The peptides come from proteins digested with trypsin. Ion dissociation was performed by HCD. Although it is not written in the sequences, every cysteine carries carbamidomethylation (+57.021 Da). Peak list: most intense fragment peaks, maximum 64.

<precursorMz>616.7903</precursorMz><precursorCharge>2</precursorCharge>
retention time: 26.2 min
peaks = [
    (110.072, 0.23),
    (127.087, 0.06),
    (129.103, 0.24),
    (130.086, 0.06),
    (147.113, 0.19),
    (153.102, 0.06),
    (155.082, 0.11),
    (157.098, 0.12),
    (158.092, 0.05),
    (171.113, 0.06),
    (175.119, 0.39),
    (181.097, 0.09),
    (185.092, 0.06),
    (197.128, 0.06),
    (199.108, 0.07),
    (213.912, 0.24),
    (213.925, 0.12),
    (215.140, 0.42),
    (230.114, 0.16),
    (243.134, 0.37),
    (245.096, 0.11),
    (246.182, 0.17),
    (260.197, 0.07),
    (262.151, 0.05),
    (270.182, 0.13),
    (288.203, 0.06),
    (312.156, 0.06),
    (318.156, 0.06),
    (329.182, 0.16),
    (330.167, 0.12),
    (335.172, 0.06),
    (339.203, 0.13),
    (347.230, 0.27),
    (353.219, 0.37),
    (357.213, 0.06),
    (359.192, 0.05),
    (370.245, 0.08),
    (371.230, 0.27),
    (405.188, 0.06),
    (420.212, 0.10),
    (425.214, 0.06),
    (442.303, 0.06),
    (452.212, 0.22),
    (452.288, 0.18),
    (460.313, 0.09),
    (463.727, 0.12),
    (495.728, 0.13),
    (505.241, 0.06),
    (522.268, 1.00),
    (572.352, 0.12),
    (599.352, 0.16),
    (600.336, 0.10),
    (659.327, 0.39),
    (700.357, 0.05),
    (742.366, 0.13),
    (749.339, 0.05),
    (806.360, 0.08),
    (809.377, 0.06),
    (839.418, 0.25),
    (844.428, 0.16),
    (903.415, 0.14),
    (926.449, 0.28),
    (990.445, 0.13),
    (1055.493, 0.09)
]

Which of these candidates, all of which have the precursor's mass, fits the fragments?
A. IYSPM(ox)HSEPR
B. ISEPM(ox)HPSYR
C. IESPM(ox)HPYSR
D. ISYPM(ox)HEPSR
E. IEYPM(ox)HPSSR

C
b and y ion matches: 1 for A, 8 for B, 12 for C, 2 for D and 5 for E.

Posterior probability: 0.99
Assignments: y1 175.119, y2 262.151, y3 425.214, y4 522.268, y5 659.327, y6 806.360, y7 903.415, y7 2+ 452.212, y8 990.445, y8 2+ 495.728, b2 243.134, b3 330.167, y1-NH3 158.092, y4-NH3 505.241, y6-CH4SO 742.366, y7-CH4SO 839.418, y7-CH4SO 2+ 420.212, y8-CH4SO 926.449, y8-CH4SO 2+ 463.727, y9-CH4SO 1055.493, b3-H2O 312.156, a2 215.140, internal SP-CO 157.098, internal SP 185.092, internal PM(ox) 245.096, imm. H 110.072